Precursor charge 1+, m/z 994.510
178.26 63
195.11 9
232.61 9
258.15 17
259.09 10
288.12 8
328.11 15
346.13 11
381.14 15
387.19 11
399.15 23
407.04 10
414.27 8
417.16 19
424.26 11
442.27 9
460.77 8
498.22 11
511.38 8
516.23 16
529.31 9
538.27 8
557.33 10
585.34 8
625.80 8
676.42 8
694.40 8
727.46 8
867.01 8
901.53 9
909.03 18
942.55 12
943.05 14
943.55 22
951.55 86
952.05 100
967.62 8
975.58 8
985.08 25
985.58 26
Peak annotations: 259.09 b2 | 346.13 b3 | 417.16 b4 | 516.23 b5 | 399.15 b4-H2O | 498.22 b5-H2O
Suggested sequence: EESAVLALY
Confidence: 0.90
PTMs: none
Matched intensity: 13%
Backbone bonds with an ion: 4 of 8
Order taken from the database: L6-Y9

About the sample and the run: The sample was prepared from Homo sapiens. The sample: clinical group: acute myeloid leukemia; extract: HLA-bound peptides (immunoprecipitation). The spectra come from peptides that were not subjected to protease digestion. Fragment ions were generated by HCD.